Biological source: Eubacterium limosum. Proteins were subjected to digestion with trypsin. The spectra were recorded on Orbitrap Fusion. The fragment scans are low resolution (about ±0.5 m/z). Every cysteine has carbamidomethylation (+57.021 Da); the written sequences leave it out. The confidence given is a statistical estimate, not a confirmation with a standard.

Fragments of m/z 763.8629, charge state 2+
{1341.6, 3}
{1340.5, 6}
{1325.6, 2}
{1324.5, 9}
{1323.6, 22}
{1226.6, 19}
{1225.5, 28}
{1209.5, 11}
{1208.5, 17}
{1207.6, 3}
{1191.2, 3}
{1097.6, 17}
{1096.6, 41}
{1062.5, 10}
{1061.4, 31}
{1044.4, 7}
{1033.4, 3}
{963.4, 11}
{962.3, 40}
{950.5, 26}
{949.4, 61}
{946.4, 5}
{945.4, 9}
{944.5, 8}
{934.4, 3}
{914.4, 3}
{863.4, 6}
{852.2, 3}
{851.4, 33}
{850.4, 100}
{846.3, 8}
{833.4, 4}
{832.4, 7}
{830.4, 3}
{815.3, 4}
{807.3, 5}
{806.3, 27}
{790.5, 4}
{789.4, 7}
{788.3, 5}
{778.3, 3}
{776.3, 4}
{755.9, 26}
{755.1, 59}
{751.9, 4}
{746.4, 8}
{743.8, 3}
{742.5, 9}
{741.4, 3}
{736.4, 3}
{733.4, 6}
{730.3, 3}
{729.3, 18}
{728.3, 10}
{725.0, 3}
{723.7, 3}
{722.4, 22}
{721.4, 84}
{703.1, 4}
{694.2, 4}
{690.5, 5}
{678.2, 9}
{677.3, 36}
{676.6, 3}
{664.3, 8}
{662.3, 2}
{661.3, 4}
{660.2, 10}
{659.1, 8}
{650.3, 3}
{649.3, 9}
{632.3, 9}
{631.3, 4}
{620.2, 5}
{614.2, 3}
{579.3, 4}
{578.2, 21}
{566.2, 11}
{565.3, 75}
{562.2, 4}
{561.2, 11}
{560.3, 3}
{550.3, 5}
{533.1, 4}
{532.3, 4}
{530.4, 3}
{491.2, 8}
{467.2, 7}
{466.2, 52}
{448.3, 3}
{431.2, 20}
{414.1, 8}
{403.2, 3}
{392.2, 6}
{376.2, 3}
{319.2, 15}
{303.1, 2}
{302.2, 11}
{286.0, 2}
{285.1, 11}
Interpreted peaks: 285.1: b2-NH3, 302.2: b2 or y3-NH3, 319.2: y3, 403.2: a3, 431.2: b3, 466.2: y4, 467.2: y4 13C, 560.3: b4-H2O, 565.3: y5, 566.2: y5 13C, 578.2: b4, 579.3: b4 13C, 649.3: a5, 659.1: b5-H2O, 664.3: y6, 677.3: b5, 678.2: b5 13C, 721.4: y7, 722.4: y7 13C, 755.1: precursor-H2O^2, 778.3: a6, 788.3: b6-H2O, 806.3: b6, 807.3: b6 13C, 832.4: y8-H2O, 850.4: y8, 851.4: y8 13C, 863.4: b7, 934.4: a8, 949.4: y9, 950.5: y9 13C, 962.3: b8, 963.4: b8 13C, 1033.4: a9, 1061.4: b9, 1062.5: b9 13C, 1096.6: y10, 1097.6: y10 13C, 1207.6: y11-H2O, 1208.5: b10, 1209.5: b10 13C, 1225.5: y11, 1226.6: y11 13C, 1323.6: b11, 1324.5: b11 13C, 1340.5: y12, 1341.6: y12 13C
Likeliest peptide: WDEFVEGVVFDGK (prob. 0.99)
Calculated mass: 1525.7089 Da
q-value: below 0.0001
Precursor neutral mass: 1525.711 Da